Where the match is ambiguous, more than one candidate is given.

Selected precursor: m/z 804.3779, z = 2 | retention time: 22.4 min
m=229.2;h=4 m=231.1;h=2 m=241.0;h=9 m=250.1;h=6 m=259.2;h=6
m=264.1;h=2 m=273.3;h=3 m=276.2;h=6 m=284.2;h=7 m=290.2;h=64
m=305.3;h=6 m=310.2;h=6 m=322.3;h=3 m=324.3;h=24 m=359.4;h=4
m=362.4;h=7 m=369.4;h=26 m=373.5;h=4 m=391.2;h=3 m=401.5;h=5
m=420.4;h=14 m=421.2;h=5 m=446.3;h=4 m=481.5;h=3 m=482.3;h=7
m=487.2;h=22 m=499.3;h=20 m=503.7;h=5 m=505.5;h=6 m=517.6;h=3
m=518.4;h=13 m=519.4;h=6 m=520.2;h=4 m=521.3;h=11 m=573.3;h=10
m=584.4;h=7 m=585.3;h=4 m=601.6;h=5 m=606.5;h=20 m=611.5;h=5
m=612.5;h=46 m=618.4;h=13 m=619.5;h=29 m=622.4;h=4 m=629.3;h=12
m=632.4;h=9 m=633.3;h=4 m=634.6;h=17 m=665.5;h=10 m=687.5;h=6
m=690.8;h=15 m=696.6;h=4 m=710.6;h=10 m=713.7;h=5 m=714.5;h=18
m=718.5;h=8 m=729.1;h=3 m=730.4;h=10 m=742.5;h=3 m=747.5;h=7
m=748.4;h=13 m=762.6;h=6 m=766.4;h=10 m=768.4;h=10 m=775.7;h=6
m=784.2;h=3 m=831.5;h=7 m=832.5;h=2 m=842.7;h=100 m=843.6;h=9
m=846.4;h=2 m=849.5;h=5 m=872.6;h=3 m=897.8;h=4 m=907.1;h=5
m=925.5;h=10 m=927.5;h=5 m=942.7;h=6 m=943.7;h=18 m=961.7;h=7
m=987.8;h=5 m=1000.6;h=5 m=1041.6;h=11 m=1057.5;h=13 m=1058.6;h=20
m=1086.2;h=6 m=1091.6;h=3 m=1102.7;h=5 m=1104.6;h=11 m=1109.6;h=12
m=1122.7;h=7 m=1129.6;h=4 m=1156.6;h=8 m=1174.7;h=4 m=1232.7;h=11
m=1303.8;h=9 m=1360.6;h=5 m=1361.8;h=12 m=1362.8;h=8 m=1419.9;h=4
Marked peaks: 505.5 y4 | 665.5 y5 +C(+57.02) | 766.4 y6 +T | 1109.6 y9 +LTE | 362.4 b1 +(+304.21)-G | 499.3 b2 +H | 612.5 b3 +L | 713.7 b4 +T | 842.7 b5 +E | 943.7 b6 +T | 1232.7 b8 +C(+57.02)E | 1361.8 b9 +E | 748.4 y6-H2O | 1091.6 y9-H2O | 481.5 b2-H2O | 925.5 b6-H2O | 584.4 a3 | 843.6 b5+i | 1362.8 b9+i
Top candidate: (+304.21)-GHLTETC(+57.02)EEVE (confidence 0.99)
PTMs: an iTRAQ 8-plex tag on the N-terminus and carbamidomethylation on C7
Molecular formula: C59[13C]7H106N17[15N]O26S
Precursor error: -2.4 ppm
Bond coverage: 9 of 10
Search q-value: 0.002
Residues whose order the peaks leave open: V10-E11

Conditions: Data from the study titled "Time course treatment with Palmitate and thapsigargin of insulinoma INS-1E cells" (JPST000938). Sample origin: Rattus rattus. Sample conditions: material: INS-1E insulinoma cells; strain: INS-1E. Enzyme: trypsin. Setup: LTQ Orbitrap Velos, CID. Fragment tolerance: 0.5 m/z.